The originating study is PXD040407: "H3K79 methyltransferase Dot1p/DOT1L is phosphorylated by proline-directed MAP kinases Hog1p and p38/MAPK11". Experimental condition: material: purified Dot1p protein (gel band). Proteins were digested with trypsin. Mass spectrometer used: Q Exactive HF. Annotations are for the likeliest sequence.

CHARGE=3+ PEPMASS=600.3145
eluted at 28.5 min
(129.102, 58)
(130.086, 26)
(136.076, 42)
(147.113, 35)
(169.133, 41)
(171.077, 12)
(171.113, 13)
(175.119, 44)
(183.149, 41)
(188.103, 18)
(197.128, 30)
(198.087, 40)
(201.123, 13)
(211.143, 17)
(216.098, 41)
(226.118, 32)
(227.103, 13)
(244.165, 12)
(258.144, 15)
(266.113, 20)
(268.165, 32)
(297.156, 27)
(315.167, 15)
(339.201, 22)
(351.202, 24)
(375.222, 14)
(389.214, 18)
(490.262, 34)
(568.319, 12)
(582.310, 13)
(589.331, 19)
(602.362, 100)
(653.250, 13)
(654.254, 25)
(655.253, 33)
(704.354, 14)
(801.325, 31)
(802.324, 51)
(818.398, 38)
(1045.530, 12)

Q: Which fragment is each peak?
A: 147.113 is y1, 389.214 is y3, 490.262 is y4, 589.331 is y5, 704.354 is y6, 818.398 is y7, 1045.530 is y10, 216.098 is b2, 315.167 is b3, 129.102 is y1-H2O, 130.086 is y1-NH3, 258.144 is y2-NH3, 198.087 is b2-H2O, 297.156 is b3-H2O, 188.103 is a2, 268.165 is int PVA, 339.201 is int PVAA

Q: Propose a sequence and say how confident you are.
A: NTVPVAATGAVNDVTNQK (0.99)

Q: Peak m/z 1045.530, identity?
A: Ion y10 is the peak at m/z 1045.530: the last 10 residues (GAVNDVTNQK), charge 1+.

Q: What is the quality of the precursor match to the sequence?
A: The deviation from the calculated m/z of 600.3146 is -0.2 ppm.

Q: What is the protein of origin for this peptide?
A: Myosin-3 (MYO3, P36006), residues 1185 to 1202.